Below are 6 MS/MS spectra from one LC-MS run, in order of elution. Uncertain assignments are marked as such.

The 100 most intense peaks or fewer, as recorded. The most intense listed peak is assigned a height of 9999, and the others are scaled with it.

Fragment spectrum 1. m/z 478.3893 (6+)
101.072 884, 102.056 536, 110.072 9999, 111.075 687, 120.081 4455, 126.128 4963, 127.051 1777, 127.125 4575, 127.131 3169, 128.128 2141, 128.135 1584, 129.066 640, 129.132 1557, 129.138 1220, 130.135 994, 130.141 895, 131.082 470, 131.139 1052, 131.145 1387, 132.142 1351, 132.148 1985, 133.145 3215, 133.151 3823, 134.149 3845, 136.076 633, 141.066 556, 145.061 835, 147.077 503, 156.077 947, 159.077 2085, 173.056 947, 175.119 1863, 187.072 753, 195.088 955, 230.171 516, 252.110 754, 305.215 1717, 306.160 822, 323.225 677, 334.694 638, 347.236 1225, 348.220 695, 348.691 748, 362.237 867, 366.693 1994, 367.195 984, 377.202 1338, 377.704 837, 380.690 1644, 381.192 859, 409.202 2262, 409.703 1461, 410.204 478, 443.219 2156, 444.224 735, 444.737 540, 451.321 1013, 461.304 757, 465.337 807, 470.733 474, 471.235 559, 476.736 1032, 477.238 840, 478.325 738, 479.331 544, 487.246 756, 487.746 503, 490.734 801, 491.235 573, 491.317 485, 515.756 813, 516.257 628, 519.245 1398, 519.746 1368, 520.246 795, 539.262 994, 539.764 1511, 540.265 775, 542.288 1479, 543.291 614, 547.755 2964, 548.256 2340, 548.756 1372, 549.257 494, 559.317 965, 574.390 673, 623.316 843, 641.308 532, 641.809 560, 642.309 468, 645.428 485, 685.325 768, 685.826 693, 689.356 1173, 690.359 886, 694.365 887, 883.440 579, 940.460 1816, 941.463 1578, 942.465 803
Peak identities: 175.119 y1 | 306.160 y2 | 443.219 y3 | 542.288 y4 | 689.356 y5 | 883.440 y7 | 940.460 y8 | 470.733 y8^2 | 539.262 y9^2 | 641.308 y11^2 | 362.237 b1 | 623.316 b4 | 380.690 b5^2 | 409.202 b6^2 | 490.734 b7^2 | 519.245 b8^2 | 547.755 b9^2 | 559.317 b4-CH4SO | 101.072 internal GA-CO | 127.051 internal SG-H2O | 129.066 internal GA | 131.082 internal AS-CO | 141.066 internal AS-H2O | 145.061 internal SG | 159.077 internal AS | 173.056 internal GD | 187.072 internal DA | 195.088 internal GH | 252.110 internal GGH | 110.072 H immonium | 120.081 F immonium | 136.076 Y immonium | 305.215 cleaved tag | 126.128 reporter ion | 127.125 reporter ion | 127.131 reporter ion | 128.128 reporter ion | 128.135 reporter ion | 129.132 reporter ion | 129.138 reporter ion | 130.135 reporter ion | 130.141 reporter ion | 131.139 reporter ion | 131.145 reporter ion | 132.142 reporter ion | 132.148 reporter ion | 133.145 reporter ion | 133.151 reporter ion | 134.149 reporter ion | 111.075 H immonium+i | 381.192 b5^2+i | 409.703 b6^2+i | 410.204 b6^2+2i | 444.224 y3+i | 471.235 y8^2+i | 491.235 b7^2+i | 519.746 b8^2+i | 520.246 b8^2+2i | 539.764 y9^2+i | 540.265 y9^2+2i | 543.291 y4+i | 548.256 b9^2+i | 548.756 b9^2+2i | 549.257 b9^2+3i | 641.809 y11^2+i | 642.309 y11^2+2i | 690.359 y5+i | 941.463 y8+i | 942.465 y8+2i
Matches:
* (+304.21)-GM(+15.99)GGHGYGGAGDASSGFHGGHFVHMR via the M+2 peak (prob. 0.99)
Intensity explained: 81%; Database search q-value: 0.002; Species: Homo sapiens; Order taken from the database: M2-G4, A10-S15, G16-F17, G20-H21

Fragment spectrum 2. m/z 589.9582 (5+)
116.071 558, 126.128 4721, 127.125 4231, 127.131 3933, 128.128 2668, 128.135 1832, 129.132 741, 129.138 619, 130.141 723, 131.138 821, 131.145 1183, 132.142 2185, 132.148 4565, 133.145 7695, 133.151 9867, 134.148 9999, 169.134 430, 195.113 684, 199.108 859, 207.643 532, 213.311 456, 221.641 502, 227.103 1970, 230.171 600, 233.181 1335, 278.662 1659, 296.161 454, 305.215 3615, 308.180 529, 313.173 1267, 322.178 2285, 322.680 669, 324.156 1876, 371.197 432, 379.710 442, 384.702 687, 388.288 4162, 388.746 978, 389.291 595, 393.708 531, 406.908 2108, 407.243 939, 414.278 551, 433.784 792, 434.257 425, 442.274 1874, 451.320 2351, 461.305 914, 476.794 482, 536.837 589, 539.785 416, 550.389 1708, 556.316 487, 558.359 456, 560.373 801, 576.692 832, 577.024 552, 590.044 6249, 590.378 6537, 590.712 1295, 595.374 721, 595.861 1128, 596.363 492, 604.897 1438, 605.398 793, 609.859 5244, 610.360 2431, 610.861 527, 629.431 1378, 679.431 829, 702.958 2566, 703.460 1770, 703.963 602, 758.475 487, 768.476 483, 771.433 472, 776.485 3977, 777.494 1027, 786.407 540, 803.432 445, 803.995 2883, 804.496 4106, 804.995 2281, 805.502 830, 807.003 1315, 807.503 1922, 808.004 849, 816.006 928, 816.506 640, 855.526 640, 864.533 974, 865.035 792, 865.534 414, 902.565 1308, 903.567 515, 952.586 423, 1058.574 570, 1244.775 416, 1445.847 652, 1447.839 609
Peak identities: 451.320 y1 | 550.389 y2 | 679.431 y3 | 776.485 y4 | 388.746 y4^2 | 604.897 y5^2 | 702.958 y7^2 | 816.006 y9^2 | 864.533 y10^2 | 576.692 y10^3 | 768.476 y12^3 | 442.274 b1 | 221.641 b1^2 | 556.316 b2 | 278.662 b2^2 | 322.178 b3^2 | 786.407 b4 | 393.708 b4^2 | 609.859 b5^2 | 406.908 b5^3 | 771.433 b8^2 | 758.475 y4-H2O | 807.003 y9-H2O^2 | 855.526 y10-H2O^2 | 313.173 b3-H2O^2 | 384.702 b4-H2O^2 | 414.278 a1 | 195.113 internal PP | 199.108 internal PE-CO | 227.103 internal PE | 324.156 internal PPE | 629.431 internal PVK(+304.21) | 952.586 internal PPEPVK(+304.21) | 305.215 cleaved tag | 126.128 reporter ion | 127.125 reporter ion | 127.131 reporter ion | 128.128 reporter ion | 128.135 reporter ion | 129.132 reporter ion | 129.138 reporter ion | 130.141 reporter ion | 131.138 reporter ion | 131.145 reporter ion | 132.142 reporter ion | 132.148 reporter ion | 133.145 reporter ion | 133.151 reporter ion | 134.148 reporter ion | 322.680 b3^2+i | 407.243 b5^3+i | 577.024 y10^3+i | 605.398 y5^2+i | 610.360 b5^2+i | 610.861 b5^2+2i | 703.460 y7^2+i | 703.963 y7^2+2i | 777.494 y4+i | 807.503 y9-H2O^2+i | 808.004 y9-H2O^2+2i | 816.506 y9^2+i | 865.035 y10^2+i | 865.534 y10^2+2i
Matches:
* (+304.21)-HNSE(+14.02)K(+304.21)PPEPVK(+304.21)PEVK(+304.21) (prob. 0.90)
Intensity explained: 72%; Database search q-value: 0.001; Species: Homo sapiens; Order taken from the database: P7-E8, P9-V10

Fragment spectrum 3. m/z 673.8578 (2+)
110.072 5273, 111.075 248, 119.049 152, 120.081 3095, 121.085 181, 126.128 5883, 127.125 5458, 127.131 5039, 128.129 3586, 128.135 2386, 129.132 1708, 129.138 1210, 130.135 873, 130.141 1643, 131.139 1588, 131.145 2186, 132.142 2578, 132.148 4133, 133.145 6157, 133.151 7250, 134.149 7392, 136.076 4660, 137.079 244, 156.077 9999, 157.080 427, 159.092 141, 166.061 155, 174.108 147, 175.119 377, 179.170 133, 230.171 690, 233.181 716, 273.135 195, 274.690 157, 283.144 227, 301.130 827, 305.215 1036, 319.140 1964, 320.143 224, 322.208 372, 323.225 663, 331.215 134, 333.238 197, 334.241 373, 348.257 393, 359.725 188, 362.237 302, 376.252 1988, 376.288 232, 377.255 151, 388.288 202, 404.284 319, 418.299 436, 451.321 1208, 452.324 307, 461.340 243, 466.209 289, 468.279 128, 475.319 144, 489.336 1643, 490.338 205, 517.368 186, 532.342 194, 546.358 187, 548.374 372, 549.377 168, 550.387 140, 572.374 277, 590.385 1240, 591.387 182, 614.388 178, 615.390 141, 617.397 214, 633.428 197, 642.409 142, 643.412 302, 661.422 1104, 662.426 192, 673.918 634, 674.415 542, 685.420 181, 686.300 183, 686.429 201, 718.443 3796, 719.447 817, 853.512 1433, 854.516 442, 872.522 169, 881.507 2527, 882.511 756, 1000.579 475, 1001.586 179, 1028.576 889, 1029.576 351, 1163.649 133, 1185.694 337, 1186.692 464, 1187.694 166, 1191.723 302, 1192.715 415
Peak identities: 156.077 y1 | 319.140 y2 | 466.209 y3 | 686.300 y5 | 376.252 b1 | 489.336 b2 | 590.385 b3 | 661.422 b4 | 718.443 b5 | 881.507 b6 | 1028.576 b7 | 301.130 y2-H2O | 572.374 b3-H2O | 643.412 b4-H2O | 348.257 a1 | 461.340 a2 | 633.428 a4 | 853.512 a6 | 1000.579 a7 | 110.072 H immonium | 120.081 F immonium | 136.076 Y immonium | 305.215 cleaved tag | 126.128 reporter ion | 127.125 reporter ion | 127.131 reporter ion | 128.129 reporter ion | 128.135 reporter ion | 129.132 reporter ion | 129.138 reporter ion | 130.135 reporter ion | 130.141 reporter ion | 131.139 reporter ion | 131.145 reporter ion | 132.142 reporter ion | 132.148 reporter ion | 133.145 reporter ion | 133.151 reporter ion | 134.149 reporter ion | 111.075 H immonium+i | 121.085 F immonium+i | 137.079 Y immonium+i | 157.080 y1+i | 320.143 y2+i | 377.255 b1+i | 490.338 b2+i | 591.387 b3+i | 662.426 b4+i | 719.447 b5+i | 854.516 a6+i | 882.511 b6+i | 1001.586 a7+i | 1029.576 b7+i
Matches:
* (+304.21)-AITAGYFYH (prob. 0.99)
Intensity explained: 89%; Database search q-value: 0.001; Species: Homo sapiens; Order taken from the database: none

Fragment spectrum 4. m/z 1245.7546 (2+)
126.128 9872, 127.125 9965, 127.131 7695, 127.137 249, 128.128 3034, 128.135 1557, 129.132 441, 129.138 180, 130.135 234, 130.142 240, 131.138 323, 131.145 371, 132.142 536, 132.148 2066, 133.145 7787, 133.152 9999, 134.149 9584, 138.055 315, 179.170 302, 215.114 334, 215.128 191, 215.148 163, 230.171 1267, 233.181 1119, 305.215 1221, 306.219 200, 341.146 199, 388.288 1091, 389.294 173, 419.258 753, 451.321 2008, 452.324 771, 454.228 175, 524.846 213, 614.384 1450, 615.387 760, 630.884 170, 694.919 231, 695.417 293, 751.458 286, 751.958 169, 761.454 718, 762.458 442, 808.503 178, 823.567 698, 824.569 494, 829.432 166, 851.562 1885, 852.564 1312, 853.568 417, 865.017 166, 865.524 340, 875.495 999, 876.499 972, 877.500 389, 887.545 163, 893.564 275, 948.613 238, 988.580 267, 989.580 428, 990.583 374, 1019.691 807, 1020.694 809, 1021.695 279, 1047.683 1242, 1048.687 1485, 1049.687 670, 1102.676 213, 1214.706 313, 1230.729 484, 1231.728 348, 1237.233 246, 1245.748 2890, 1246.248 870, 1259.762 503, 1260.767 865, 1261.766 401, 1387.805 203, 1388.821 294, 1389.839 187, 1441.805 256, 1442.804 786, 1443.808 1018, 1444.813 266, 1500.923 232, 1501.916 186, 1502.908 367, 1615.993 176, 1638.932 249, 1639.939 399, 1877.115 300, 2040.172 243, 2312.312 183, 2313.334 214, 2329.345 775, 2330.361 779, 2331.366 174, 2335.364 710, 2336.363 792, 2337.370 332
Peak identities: 451.321 y1 | 614.384 y2 | 761.454 y3 | 875.495 y4 | 988.580 y5 | 1442.804 y9 | 1638.932 y11 | 419.258 b1 | 851.562 b2 | 948.613 b3 | 1047.683 b4 | 1259.762 b6 | 1388.821 b7 | 751.458 b8^2 | 865.017 b10^2 | 823.567 a2 | 1019.691 a4 | 305.215 cleaved tag | 126.128 reporter ion | 127.125 reporter ion | 127.131 reporter ion | 127.137 reporter ion | 128.128 reporter ion | 128.135 reporter ion | 129.132 reporter ion | 129.138 reporter ion | 130.135 reporter ion | 130.142 reporter ion | 131.138 reporter ion | 131.145 reporter ion | 132.142 reporter ion | 132.148 reporter ion | 133.145 reporter ion | 133.152 reporter ion | 134.149 reporter ion | 306.219 cleaved tag+i | 452.324 y1+i | 615.387 y2+i | 751.958 b8^2+i | 762.458 y3+i | 824.569 a2+i | 852.564 b2+i | 853.568 b2+2i | 865.524 b10^2+i | 876.499 y4+i | 877.500 y4+2i | 989.580 y5+i | 990.583 y5+2i | 1020.694 a4+i | 1021.695 a4+2i | 1048.687 b4+i | 1049.687 b4+2i | 1260.767 b6+i | 1261.766 b6+2i | 1443.808 y9+i | 1444.813 y9+2i | 1639.939 y11+i
Matches:
* (+304.21)-NK(+304.21)PVPDQ(+0.98)IINFYK(+304.21) via the M+1 peak (prob. 0.90)
Intensity explained: 83%; Species: Homo sapiens; Order taken from the database: P5-D6

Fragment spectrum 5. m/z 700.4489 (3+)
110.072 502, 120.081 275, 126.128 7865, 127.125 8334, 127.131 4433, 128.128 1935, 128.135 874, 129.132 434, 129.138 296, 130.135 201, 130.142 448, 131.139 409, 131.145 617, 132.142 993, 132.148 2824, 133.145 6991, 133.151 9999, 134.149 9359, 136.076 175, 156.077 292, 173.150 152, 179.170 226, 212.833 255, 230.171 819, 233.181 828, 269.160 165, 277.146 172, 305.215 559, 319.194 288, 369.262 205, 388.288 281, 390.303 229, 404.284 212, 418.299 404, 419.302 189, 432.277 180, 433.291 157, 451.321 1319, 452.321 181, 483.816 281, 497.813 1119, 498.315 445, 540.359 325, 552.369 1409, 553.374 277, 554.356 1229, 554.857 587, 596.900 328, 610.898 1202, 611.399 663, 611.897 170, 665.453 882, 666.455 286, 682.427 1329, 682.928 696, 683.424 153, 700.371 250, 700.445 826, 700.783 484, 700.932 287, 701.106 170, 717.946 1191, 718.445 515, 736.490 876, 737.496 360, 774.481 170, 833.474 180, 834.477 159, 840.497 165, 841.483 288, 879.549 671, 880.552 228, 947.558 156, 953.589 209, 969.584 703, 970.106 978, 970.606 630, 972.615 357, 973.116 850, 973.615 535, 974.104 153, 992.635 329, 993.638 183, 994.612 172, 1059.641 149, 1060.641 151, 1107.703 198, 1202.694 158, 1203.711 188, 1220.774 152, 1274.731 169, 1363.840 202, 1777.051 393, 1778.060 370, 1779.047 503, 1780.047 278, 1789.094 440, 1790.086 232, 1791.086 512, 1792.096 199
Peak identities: 451.321 y1 | 552.369 y2 | 665.453 y3 | 736.490 y4 | 879.549 y5 | 992.635 y6 | 369.262 b1^2 | 433.291 b2^2 | 994.612 b3 | 497.813 b3^2 | 1107.703 b4 | 554.356 b4^2 | 1220.774 b5 | 610.898 b5^2 | 1363.840 b6 | 682.427 b6^2 | 717.946 b7^2 | 774.481 b8^2 | 700.445 precursor^3 | 305.215 cleaved tag | 126.128 reporter ion | 127.125 reporter ion | 127.131 reporter ion | 128.128 reporter ion | 128.135 reporter ion | 129.132 reporter ion | 129.138 reporter ion | 130.135 reporter ion | 130.142 reporter ion | 131.139 reporter ion | 131.145 reporter ion | 132.142 reporter ion | 132.148 reporter ion | 133.145 reporter ion | 133.151 reporter ion | 134.149 reporter ion | 452.321 y1+i | 498.315 b3^2+i | 553.374 y2+i | 554.857 b4^2+i | 611.399 b5^2+i | 611.897 b5^2+2i | 666.455 y3+i | 682.928 b6^2+i | 683.424 b6^2+2i | 700.783 precursor^3+i | 718.445 b7^2+i | 737.496 y4+i | 880.552 y5+i | 993.638 y6+i
Matches:
* (+304.21)-K(+304.21)QELLE(+14.02)ALTK(+304.21) (prob. 0.90)
Intensity explained: 82%; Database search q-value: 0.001; Species: Homo sapiens; Order taken from the database: none

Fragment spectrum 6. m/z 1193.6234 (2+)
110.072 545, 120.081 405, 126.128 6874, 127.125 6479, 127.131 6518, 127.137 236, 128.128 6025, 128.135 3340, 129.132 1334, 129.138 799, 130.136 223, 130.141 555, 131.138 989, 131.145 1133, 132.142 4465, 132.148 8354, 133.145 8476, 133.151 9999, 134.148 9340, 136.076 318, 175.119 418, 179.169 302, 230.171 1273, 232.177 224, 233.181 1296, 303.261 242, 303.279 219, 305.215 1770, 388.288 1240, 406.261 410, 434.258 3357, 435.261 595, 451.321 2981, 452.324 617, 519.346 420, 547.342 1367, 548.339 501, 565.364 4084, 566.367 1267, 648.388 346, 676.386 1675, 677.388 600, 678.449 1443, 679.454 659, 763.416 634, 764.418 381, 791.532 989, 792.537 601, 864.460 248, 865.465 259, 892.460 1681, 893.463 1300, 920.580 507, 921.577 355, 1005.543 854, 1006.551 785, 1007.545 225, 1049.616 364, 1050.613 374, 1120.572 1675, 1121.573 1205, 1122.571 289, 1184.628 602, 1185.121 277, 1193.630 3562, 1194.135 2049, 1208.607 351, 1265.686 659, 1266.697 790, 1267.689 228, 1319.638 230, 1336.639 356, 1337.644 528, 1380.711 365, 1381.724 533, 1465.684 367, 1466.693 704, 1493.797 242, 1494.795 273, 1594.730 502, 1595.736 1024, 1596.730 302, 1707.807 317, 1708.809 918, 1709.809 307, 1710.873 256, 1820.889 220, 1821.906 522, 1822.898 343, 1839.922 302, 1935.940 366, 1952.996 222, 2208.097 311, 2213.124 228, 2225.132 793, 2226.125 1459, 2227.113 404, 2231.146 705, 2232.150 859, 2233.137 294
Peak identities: none made
Matches: no confident match

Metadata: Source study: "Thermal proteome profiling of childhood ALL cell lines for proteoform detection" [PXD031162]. Sample organism: Homo sapiens. Sample details: material: cells; health: childhood B cell precursor acute lymphoblastic leukemia; extract: soluble protein after heat treatment; fraction: 55. The digest was prepared with trypsin. MS instrument: Q Exactive HF | fragmentation: HCD.